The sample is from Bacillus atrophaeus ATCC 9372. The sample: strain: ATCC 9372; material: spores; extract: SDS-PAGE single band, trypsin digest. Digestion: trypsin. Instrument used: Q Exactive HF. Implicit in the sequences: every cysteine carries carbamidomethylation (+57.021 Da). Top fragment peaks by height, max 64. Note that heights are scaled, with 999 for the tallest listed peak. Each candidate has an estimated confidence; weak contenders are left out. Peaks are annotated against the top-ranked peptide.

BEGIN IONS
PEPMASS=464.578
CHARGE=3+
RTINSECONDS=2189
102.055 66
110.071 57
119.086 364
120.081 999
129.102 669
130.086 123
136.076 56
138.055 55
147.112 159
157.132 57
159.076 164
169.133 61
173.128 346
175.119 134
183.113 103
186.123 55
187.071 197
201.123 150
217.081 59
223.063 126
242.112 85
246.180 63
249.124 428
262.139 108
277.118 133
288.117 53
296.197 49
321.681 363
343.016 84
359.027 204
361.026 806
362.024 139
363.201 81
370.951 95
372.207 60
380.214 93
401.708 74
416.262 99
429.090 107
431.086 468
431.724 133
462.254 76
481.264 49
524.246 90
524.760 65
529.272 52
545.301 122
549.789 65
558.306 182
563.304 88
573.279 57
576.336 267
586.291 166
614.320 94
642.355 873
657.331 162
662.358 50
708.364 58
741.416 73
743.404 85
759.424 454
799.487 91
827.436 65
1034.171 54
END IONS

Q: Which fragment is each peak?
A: 102.055 is immonium E, 120.081 is immonium F, 129.102 is y(1)-H2O+, 130.086 is y(1)-NH3+, 147.112 is y(1)+, 249.124 is a(2)+, 262.139 is y(2)+, 277.118 is b(2)+, 380.214 is y(7)++, 462.254 is y(4)+, 549.789 is y(11)-NH3++, 558.306 is y(11)++, 563.304 is y(5)+, 614.320 is y(12)-NH3++, 741.416 is y(7)-H2O+, 759.424 is y(7)+

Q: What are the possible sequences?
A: FENGGKPVTSLDK
Chance of being right: 99%
Likely also present: DATPEQLR (2+), giving 175.119 is y(1)+, 187.071 is b(2)+, 288.117 is b(3)+, 416.262 is y(3)+, 545.301 is y(4)+, 642.355 is y(5)+, 743.404 is y(6)+